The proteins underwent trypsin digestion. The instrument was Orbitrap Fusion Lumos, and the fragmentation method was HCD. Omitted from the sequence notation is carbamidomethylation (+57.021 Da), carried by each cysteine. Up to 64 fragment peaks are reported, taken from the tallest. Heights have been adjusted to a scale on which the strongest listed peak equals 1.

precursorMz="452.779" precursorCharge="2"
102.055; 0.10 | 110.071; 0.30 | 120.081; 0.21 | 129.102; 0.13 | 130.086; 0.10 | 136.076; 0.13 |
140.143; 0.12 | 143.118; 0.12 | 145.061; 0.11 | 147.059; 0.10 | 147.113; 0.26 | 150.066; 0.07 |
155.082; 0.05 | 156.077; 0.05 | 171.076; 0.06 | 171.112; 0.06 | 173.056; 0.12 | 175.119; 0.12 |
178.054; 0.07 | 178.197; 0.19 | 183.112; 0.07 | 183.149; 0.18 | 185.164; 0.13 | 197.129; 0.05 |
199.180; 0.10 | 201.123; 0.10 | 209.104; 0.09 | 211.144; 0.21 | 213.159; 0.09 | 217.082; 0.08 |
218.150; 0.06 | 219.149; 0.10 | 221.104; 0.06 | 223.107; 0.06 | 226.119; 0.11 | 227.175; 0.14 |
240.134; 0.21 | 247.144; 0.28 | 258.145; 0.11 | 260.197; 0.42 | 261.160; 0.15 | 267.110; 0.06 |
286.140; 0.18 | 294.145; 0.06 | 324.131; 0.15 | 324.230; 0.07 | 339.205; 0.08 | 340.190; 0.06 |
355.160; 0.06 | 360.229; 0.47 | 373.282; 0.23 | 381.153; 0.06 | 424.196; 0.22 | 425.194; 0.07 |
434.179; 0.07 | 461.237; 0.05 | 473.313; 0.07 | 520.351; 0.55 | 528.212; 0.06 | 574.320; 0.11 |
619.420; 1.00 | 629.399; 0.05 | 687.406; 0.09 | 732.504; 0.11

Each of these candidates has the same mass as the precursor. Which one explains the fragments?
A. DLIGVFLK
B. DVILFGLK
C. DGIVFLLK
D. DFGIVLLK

Select C (DGIVFLLK).

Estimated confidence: firm
Matched peaks: 120.081: immonium F | 129.102: y1-H2O | 130.086: y1-NH3 | 145.061: a2 | 147.113: y1 | 173.056: b2 | 258.145: a3 | 260.197: y2 | 286.140: b3 | 360.229: internal IVF | 373.282: y3 | 473.313: internal IVFL | 520.351: y4 | 619.420: y5 | 732.504: y6